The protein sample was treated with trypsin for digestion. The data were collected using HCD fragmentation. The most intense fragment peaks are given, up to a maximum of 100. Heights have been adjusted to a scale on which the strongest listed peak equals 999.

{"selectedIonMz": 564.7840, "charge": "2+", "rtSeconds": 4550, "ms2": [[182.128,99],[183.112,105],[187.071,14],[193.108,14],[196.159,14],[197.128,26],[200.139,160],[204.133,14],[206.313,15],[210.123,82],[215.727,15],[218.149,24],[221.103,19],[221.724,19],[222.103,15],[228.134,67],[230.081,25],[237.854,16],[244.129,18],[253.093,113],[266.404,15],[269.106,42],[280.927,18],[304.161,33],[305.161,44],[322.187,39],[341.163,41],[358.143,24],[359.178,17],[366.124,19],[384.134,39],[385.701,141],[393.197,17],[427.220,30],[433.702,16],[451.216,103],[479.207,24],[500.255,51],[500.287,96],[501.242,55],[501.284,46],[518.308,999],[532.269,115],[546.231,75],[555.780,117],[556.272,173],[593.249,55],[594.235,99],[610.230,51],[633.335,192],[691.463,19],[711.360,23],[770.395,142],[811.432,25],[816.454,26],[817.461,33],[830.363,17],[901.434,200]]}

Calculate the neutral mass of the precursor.
It comes to 1127.553 Da, via (m/z − 1.00728) × 2.

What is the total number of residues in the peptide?
9 amino acid residues.

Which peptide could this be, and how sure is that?
  QVMHDPVFR, very strong

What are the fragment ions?
| m/z | ion |
|---|---|
| 197.128 | PV internal |
| 200.139 | a2 |
| 210.123 | b2-H2O |
| 228.134 | b2 |
| 253.093 | HD internal |
| 269.106 | MH internal |
| 305.161 | y2-NH3 |
| 322.187 | y2 |
| 341.163 | b3-H2O |
| 359.178 | b3 |
| 384.134 | MHD internal |
| 385.701 | y6^2 |
| 451.216 | y7^2 |
| 479.207 | b4-NH3 |
| 501.284 | y4-NH3 |
| 518.308 | y4 |
| 555.780 | p-H2O^2 |
| 556.272 | p-NH3^2 |
| 593.249 | b5-H2O |
| 594.235 | b5-NH3 |
| 633.335 | y5 |
| 770.395 | y6 |
| 901.434 | y7 |

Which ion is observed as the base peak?
m/z 518.308 is assigned as y4, that is, the last 4 residues (PVFR), charge 1+.

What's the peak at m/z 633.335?
It is y5 at m/z 633.335: the last 5 residues (DPVFR), charge 1+.

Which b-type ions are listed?
b2 and b3.